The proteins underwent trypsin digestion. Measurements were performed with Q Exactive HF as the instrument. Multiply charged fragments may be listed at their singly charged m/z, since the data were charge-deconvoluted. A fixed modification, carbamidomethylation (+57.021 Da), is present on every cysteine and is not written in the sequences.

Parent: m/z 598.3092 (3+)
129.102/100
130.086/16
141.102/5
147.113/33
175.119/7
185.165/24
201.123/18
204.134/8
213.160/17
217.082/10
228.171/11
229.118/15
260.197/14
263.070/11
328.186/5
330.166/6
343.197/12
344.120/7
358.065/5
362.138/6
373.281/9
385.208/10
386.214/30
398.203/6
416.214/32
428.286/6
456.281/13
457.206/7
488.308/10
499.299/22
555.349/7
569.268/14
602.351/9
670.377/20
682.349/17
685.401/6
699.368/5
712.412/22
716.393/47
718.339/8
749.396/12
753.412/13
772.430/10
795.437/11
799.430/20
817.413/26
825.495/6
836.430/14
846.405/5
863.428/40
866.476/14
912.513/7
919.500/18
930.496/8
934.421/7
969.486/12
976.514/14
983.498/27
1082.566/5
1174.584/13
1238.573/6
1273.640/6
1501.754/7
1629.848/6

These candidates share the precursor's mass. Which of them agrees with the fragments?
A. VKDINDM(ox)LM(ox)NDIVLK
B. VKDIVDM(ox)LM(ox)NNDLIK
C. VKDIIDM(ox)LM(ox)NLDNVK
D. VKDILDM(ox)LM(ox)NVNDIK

B, i.e. VKDIVDM(ox)LM(ox)NNDLIK. Matched b and y ions stand at 5 for A, 16 for B, 5 for C and 6 for D.

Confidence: high, 99%
Annotated peaks: 129.10 is y1-H2O, 716.39 is y6, 863.43 is y7, 147.11 is y1, 817.41 is b7, 799.43 is y7-CH4SO, 670.38 is b6, 130.09 is y1-NH3, 976.51 is y8, 260.20 is y2, 1174.58 is y10-CH4SO, 753.41 is b7-CH4SO, 456.28 is b4, 343.20 is b3, 228.17 is b2, 488.31 is y4, 602.35 is y5, 373.28 is y3, 930.50 is b8, 912.51 is y8-CH4SO, 555.35 is b5, 457.21 is int(NNDL), 1501.75 is y13-CH4SO, 344.12 is int(NND), 428.29 is a4, 1273.64 is y11-CH4SO, 1629.85 is y14-CH4SO, 1238.57 is y10, 362.14 is int(VDM(ox)), 846.41 is y7-NH3, 699.37 is y6-NH3, 328.19 is int(DIV)